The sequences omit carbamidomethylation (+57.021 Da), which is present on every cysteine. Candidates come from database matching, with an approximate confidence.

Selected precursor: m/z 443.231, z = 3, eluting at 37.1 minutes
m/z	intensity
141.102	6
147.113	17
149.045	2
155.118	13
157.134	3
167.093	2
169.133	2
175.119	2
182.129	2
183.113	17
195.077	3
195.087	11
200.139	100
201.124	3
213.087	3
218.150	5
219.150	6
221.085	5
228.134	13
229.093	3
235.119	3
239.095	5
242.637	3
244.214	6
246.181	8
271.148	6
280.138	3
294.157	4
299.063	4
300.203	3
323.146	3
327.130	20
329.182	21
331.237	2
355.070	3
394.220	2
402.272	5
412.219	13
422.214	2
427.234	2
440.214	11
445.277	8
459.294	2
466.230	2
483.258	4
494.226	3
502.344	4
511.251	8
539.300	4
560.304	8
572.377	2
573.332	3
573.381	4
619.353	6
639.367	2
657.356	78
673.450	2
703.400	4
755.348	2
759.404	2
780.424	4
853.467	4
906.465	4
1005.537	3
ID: GAGHVFGENNVVK
Confidence in the match: strong
Elemental formula: C58H90N18O18
Monoisotopic mass: 1326.6680 Da
Explained intensity: 9%
From protein: Serine/threonine-protein phosphatase (EHI_147720, C4M907)
Location: 210-222
Species: Entamoeba histolytica
Explained peaks:
| m/z | ion |
|---|---|
| 147.113 | y1 |
| 246.181 | y2 |
| 459.294 | y4 |
| 573.332 | y5 |
| 759.404 | y7 |
| 906.465 | y8 |
| 1005.537 | y9 |
| 323.146 | b4 |
| 422.214 | b5 |
| 755.348 | b8 |
| 394.220 | a5 |
Probably co-isolated: NLPDNIAK, 2+, precursor 442.75. Ions: y2 218.150, b2 228.134, b4 440.214, y4 445.277, y5 560.304, y6 657.356

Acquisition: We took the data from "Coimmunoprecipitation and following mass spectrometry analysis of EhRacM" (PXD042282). This one is from Entamoeba histolytica HM-1:IMSS. The sample: strain: HM-1:IMSS; material: trophozoites; genotype: HA-EhRacM overexpression; treatment: DSP crosslinking; medium: BIS medium; extract: anti-HA co-immunoprecipitation eluate. Proteins were digested with trypsin. Mass spectrometer used: Orbitrap Fusion Lumos.